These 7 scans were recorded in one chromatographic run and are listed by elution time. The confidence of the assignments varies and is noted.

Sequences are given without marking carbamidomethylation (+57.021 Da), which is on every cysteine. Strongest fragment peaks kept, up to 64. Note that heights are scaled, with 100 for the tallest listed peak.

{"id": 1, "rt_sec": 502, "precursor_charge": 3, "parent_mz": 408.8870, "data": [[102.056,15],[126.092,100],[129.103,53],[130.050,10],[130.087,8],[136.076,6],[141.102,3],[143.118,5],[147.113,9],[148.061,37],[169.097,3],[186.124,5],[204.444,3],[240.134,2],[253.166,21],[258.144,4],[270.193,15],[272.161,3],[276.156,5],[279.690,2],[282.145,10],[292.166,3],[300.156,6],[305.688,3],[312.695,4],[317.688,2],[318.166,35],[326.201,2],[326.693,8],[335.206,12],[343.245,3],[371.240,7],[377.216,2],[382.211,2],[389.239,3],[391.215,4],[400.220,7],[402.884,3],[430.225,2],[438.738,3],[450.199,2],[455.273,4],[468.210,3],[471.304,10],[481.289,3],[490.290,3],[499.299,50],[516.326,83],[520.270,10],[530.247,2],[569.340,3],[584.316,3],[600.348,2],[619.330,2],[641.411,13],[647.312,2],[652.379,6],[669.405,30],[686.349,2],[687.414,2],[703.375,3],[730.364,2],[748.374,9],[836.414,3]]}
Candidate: GKYKEETIEK
Probability correct: 90%
Fragment annotation:
102.056 imm E
129.103 y1-H2O
130.087 y1-NH3
136.076 imm Y
147.113 y1
169.097 b2-NH3
186.124 b2
258.144 y2-H2O
276.156 y2
389.239 y3
402.884 prec-H2O^3
430.225 y7-NH3^2
438.738 y7^2
490.290 y4
520.270 y8^2
584.316 y9^2
619.330 y5
730.364 y6-H2O
748.374 y6
836.414 b7

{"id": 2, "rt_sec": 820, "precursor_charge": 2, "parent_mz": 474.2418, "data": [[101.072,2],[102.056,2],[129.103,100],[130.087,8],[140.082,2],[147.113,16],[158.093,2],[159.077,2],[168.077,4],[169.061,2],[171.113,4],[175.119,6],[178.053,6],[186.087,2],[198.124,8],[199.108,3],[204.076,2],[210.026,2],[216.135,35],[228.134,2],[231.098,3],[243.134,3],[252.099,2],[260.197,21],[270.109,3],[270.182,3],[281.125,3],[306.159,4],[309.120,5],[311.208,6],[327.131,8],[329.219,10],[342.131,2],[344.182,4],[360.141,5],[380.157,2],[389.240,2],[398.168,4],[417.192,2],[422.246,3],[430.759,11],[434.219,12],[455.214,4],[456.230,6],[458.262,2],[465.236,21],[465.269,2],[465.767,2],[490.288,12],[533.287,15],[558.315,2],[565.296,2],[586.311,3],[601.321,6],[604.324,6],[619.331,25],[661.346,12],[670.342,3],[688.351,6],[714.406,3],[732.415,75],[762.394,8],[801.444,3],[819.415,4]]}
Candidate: QGTGAVQMR
Probability correct: 99%
Fragment annotation:
101.072 a1
158.093 a2
168.077 b2-H2O
169.061 b2-NH3
175.119 y1
186.087 b2
228.134 internal-GAV
270.109 b3-NH3
306.159 y2
327.131 b4-NH3
398.168 b5-NH3
417.192 y3-NH3
434.219 y3
465.236 prec-H2O^2
533.287 y4
604.324 y5
661.346 y6
762.394 y7
819.415 y8
Probable second peptide in the scan: SKIETEIK (2+, m/z 474.27): y1 147.113, b2 216.135, y2 260.197, b3 329.219, y3 389.240, b4 458.262, y4 490.288, y5 619.331, b6 688.351, y6 732.415

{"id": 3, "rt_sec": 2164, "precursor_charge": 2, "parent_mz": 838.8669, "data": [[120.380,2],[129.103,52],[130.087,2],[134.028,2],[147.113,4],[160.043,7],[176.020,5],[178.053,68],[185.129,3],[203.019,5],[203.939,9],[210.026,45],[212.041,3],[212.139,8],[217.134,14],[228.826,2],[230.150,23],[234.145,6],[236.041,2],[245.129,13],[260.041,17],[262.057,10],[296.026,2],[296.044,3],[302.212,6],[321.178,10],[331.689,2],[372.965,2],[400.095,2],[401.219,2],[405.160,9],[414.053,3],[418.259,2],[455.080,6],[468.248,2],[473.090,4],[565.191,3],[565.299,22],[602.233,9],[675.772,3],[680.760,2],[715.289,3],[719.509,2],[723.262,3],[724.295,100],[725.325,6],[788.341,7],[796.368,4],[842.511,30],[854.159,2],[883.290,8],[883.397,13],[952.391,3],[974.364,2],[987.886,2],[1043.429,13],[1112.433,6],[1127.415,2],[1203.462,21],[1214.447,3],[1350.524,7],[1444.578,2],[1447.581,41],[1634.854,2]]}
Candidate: TKPFCCSACPFSSK
Probability correct: 99%
Fragment annotation:
129.103 y1-H2O
130.087 y1-NH3
147.113 y1
212.139 b2-H2O
217.134 internal-PF-CO
230.150 b2
234.145 y2
245.129 internal-PF
321.178 y3
405.160 internal-PFC
468.248 y4
565.191 internal-PFCC
565.299 y5
602.233 y10^2
675.772 y11^2
715.289 y12-H2O^2
723.262 internal-PFCCSA
724.295 y12^2
725.325 y6
788.341 y13^2
796.368 y7
883.397 y8
1043.429 y9
1112.433 b9
1203.462 y10
1350.524 y11
1447.581 y12

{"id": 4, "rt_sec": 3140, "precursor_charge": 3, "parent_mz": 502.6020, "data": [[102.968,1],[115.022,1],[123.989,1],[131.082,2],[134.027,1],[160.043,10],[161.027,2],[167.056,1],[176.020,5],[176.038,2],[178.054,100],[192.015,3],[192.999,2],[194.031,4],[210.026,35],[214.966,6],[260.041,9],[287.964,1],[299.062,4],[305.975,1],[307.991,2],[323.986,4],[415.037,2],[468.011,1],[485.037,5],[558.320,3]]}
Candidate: SATMPSDVLEVTKK
Probability correct: 60%
Fragment annotation:
131.082 a2
558.320 y10^2

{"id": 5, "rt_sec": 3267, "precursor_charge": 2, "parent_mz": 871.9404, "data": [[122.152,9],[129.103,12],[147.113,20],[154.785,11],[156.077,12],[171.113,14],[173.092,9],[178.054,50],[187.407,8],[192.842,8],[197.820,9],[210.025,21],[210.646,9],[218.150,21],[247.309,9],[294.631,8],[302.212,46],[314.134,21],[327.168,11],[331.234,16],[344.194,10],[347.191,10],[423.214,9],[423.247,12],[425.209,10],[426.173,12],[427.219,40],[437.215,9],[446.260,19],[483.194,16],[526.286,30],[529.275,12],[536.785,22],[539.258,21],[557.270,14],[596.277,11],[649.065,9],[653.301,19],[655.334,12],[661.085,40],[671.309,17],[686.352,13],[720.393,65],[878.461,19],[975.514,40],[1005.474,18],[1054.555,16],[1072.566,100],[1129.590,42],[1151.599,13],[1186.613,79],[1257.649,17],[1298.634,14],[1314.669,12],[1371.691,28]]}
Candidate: GLGGSGGAGGPPGTPYELAK
Probability correct: 99%
Fragment annotation:
129.103 y1-H2O
147.113 y1
171.113 b2
218.150 y2
331.234 y3
529.275 a8
536.785 y10^2
539.258 b8-H2O
557.270 b8
596.277 b9-H2O
653.301 b10-H2O
671.309 b10
686.352 y15^2
720.393 y6
878.461 y8
975.514 y9
1005.474 b14-H2O
1054.555 y10-H2O
1072.566 y10
1129.590 y11
1186.613 y12
1257.649 y13
1314.669 y14
1371.691 y15

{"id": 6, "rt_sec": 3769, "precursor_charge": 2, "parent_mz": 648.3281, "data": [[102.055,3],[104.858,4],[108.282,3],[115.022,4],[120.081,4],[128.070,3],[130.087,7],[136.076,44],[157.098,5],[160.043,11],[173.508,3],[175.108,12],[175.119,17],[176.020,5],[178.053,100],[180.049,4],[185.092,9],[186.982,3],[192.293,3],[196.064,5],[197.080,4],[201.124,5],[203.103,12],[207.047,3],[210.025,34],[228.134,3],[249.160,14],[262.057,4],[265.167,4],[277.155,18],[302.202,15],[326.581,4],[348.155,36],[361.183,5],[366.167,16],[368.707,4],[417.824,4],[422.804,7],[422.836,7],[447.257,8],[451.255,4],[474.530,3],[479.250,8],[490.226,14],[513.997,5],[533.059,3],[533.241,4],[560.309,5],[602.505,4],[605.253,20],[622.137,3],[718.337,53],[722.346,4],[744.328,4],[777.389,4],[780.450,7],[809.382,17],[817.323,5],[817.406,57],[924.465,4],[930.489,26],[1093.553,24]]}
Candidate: TTYLVLDEADR
Probability correct: 99%
Fragment annotation:
102.055 imm E
136.076 imm Y
175.108 a2
175.119 y1
185.092 b2-H2O
203.103 b2
249.160 internal-YL-CO
277.155 internal-YL
348.155 b3-H2O
361.183 y3
366.167 b3
451.255 a4
479.250 b4
490.226 y4
560.309 b5-H2O
605.253 y5
718.337 y6
817.406 y7
930.489 y8
1093.553 y9

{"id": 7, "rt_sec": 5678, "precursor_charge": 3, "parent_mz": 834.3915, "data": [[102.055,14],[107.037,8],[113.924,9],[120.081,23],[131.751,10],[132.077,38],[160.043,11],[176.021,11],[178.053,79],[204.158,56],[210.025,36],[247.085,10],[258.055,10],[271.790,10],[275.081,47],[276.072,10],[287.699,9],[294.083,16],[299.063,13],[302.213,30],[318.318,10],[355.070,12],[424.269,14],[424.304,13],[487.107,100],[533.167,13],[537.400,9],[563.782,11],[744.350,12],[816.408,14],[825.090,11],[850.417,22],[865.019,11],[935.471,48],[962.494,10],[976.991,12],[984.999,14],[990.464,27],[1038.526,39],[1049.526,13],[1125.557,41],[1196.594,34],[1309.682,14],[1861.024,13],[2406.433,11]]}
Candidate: NCEEVGLFNELASPFENEFKK
Probability correct: 90%
Fragment annotation:
102.055 imm E
120.081 imm F
247.085 a2
258.055 b2-NH3
275.081 b2
533.167 b4
850.417 y14^2
935.471 y16^2
984.999 y17^2
1038.526 y8
1049.526 y18^2
1125.557 y9
1196.594 y10
1309.682 y11

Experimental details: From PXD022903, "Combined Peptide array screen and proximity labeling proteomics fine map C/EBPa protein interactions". Organism: Homo sapiens. Recorded for this sample: strain: NB4; material: cells; extract: neutravidin pulldown of biotinylated proteins; method: BioID, label-free DDA, Q Exactive HF-X. Cleavage enzyme: trypsin. Frag. method: HCD.